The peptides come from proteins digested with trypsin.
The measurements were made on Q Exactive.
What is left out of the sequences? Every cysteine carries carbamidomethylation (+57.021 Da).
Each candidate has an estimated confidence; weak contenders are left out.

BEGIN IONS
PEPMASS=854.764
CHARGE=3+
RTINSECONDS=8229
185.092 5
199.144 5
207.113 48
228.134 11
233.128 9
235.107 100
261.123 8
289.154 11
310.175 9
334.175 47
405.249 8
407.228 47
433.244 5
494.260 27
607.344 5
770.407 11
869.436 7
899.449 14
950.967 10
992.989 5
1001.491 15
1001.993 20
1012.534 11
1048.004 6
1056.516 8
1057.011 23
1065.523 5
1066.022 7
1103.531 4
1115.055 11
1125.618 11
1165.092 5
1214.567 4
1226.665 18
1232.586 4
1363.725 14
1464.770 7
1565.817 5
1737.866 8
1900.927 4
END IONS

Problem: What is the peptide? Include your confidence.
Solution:
* YAVVQTYGDTTHTLIEYLSPYK: firm, 99%

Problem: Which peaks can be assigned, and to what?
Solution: 185.092 SP internal, 199.144 VV internal, 207.113 a2+, 228.134 VQ internal, 233.128 PY-CO internal, 235.107 b2+, 261.123 PY internal, 310.175 y2+, 334.175 b3+, 405.249 a4+, 407.228 y3+, 433.244 b4+, 494.260 y4+, 607.344 y5+, 770.407 y6+, 869.436 y15++, 899.449 y7+, 950.967 y16++, 1001.491 y17++, 1001.993 y17++ isotope, 1012.534 y8+, 1056.516 y18-H2O++, 1057.011 y18-NH3++, 1065.523 y18++, 1066.022 y18++ isotope, 1115.055 y19++, 1125.618 y9+, 1226.665 y10+, 1363.725 y11+, 1464.770 y12+, 1565.817 y13+, 1737.866 y15+, 1900.927 y16+

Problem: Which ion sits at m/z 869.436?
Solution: Ion y15++ is the peak at m/z 869.436: the last 15 residues (GDTTHTLIEYLSPYK), charge 2+.